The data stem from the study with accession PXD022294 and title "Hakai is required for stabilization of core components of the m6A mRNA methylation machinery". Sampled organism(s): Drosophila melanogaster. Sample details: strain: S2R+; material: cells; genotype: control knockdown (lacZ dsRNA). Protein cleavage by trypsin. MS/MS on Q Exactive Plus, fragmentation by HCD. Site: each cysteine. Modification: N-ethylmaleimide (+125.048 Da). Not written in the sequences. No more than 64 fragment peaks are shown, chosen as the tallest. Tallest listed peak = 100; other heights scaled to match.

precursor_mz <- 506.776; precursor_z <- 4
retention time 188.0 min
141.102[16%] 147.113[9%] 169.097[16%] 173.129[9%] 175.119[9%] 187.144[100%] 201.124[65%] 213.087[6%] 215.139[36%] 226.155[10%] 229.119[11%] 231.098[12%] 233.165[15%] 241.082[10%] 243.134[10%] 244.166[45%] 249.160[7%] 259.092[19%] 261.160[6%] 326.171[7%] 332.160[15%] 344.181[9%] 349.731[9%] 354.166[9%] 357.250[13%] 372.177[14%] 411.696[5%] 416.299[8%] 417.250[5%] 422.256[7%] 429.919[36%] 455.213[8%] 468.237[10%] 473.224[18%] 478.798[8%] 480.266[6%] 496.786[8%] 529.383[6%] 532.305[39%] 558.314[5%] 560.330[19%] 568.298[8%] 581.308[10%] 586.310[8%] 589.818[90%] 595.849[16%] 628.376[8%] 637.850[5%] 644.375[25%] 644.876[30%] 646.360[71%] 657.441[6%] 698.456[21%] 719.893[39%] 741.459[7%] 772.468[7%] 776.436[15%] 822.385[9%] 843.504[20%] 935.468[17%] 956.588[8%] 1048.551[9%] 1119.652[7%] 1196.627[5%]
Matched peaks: {"y1": 147.113, "a2": 187.144, "b2": 215.139, "y2-18": 226.155, "EE-28 internal": 231.098, "LF-28 internal": 233.165, "EE-18 internal": 241.082, "LE internal": 243.134, "y2": 244.166, "EE internal": 259.092, "LF internal": 261.160, "b3-18": 326.171, "b3": 344.181, "LEE-18 internal": 354.166, "y3": 357.250, "LEE internal": 372.177, "b4-18": 455.213, "b4": 473.224, "y12(3+)": 480.266, "y8(2+)": 496.786, "y9(2+)": 532.305, "a5": 558.314, "b5-18": 568.298, "y10-17(2+)": 581.308, "b5": 586.310, "y10(2+)": 589.818, "y5": 628.376, "y11-17(2+)": 637.850, "y11(2+)": 646.360, "y12(2+)": 719.893, "y6": 741.459, "y13(2+)": 776.436}
Candidate peptides:
- TLEELFLDANHIRDLPK (very strong)
Chemical formula: C91H146N24O28
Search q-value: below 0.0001
Observed mass: 2023.075 Da
Likely also present: DIPAYIADQILKR, 3+, precursor 505.96. Ions: y1 175.119, b2 229.119, y3 416.299, y4 529.383, y5 657.441, y6 772.468, y7 843.504, y8 956.588, y9 1119.652